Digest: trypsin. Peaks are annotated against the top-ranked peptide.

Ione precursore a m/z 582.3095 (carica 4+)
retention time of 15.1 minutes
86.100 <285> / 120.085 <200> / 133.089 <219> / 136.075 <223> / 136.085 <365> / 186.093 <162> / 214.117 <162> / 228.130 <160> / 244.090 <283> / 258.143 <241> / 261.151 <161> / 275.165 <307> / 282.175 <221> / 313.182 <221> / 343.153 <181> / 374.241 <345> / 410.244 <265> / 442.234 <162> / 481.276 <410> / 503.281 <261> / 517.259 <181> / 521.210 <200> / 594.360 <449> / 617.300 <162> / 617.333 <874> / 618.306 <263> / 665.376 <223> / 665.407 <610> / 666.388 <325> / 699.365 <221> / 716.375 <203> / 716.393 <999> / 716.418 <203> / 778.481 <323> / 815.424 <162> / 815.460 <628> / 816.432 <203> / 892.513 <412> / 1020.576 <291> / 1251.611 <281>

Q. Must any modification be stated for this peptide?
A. No, none.

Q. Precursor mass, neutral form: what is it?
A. Evaluating 4 × (m/z − 1.00728) gives 2325.209 Da.

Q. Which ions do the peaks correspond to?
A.
ion	m/z
y(3)	374.241
y(4)	503.281
y(6)	716.393
y(7)	815.460
b(5)	481.276
b(6)	594.360
b(8)	778.481
b(9)	892.513
b(11)	1020.576
y(2)-NH3	258.143
y(6)-NH3	699.365
internal VN	214.117
internal NE	244.090
Imm-Y	136.075

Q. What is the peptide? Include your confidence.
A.
1. APLAQIAINAGYDGGVVVNEVQK (0.99)

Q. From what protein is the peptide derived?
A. Chaperonin GroEL (groEL, Q9ZN50, Helicobacter pylori), residues 446 to 468.